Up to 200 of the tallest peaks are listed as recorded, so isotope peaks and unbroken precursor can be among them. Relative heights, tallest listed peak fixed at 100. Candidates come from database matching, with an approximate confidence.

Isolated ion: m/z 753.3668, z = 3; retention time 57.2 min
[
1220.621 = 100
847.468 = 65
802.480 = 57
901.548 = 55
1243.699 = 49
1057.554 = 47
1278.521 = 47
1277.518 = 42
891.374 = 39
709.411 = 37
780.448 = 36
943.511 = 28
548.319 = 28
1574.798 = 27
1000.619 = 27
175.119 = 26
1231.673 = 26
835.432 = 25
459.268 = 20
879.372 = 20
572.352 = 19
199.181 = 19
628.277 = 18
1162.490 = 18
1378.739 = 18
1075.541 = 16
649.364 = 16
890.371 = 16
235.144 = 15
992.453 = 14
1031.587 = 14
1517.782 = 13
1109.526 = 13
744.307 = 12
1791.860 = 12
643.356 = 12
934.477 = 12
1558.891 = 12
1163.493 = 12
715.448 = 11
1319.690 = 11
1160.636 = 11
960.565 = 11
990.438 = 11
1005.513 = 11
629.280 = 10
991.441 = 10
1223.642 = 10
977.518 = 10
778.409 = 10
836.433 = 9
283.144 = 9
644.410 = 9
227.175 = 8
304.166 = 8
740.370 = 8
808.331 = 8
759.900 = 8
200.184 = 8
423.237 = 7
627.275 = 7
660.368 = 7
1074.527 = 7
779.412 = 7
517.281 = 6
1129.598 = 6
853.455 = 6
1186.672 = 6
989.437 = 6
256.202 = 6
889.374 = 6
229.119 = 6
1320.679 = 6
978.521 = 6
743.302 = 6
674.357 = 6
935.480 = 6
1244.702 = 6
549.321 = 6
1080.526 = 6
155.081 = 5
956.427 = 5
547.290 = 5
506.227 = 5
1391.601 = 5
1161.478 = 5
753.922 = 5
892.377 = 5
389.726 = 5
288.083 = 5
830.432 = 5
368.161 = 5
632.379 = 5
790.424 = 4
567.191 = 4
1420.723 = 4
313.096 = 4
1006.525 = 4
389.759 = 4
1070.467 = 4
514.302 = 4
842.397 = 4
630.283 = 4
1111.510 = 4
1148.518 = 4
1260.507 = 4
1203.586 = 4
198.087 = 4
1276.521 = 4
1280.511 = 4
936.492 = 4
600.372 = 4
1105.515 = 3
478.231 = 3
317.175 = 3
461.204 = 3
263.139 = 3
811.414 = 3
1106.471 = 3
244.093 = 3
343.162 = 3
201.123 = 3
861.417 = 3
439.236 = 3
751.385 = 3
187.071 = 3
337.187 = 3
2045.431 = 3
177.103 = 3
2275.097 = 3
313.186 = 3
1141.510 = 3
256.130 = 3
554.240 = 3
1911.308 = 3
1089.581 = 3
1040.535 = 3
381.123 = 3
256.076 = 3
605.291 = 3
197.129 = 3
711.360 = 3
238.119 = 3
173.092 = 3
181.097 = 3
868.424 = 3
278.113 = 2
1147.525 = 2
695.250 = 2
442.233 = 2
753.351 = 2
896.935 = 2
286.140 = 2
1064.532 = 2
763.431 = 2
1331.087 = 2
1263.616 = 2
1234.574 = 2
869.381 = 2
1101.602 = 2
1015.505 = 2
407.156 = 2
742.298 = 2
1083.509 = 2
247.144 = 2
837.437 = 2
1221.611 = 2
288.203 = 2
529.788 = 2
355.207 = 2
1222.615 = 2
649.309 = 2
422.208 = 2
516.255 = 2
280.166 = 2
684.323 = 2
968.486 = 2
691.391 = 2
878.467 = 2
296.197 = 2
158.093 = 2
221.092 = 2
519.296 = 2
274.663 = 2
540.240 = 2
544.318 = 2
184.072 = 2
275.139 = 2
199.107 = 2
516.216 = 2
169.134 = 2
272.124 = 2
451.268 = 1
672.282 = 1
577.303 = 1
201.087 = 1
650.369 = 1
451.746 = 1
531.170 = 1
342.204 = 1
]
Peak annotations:
y1 +R 175.12
y2 +L 288.20
y4 +GN 459.27
y5 +I 572.35
y6 +H 709.41
y6^2+ 355.21
y7 +A 780.45
y8 +Y 943.51
y9 +N 1057.55
y10 +Y 1220.62
y11 +V 1319.69
y12 +T 1420.72
y13 +P 1517.78
y14 +G 1574.80
y16 +GC[+57.0215] 1791.86
b3 +VGF 304.17
y1-NH3 158.09
y9-NH3 1040.54
y10-NH3 1203.59
internal GPT-H2O 238.12
internal GPT 256.13
internal GFY 368.16
internal YGC[+57.0215] 381.12
internal TVYN 478.23
Best candidate: VGFYGC[+57.0215]GPTVYNYAHIGNLR
Estimated confidence: 99%
Other candidates: none
Modifications: carbamidomethylation on C6
Backbone bonds with an ion: 15 of 19
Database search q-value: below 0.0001
Neutral mass: 2257.079 Da
Residues whose order the peaks leave open: V1-F3, G5-C6, G17-N18
Likely co-fragmented peptide: VYGGEVVSAGSILVR/2 at m/z 753.42, with b2 263.14, b5 506.23, b6 605.29, y6 644.41, y7 715.45, y8 802.48, y9 901.55, y10 1000.62, y12 1186.67, y13 1243.70

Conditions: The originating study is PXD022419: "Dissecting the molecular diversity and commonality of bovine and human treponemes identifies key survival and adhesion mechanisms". Digest: trypsin. Recorded on Q Exactive.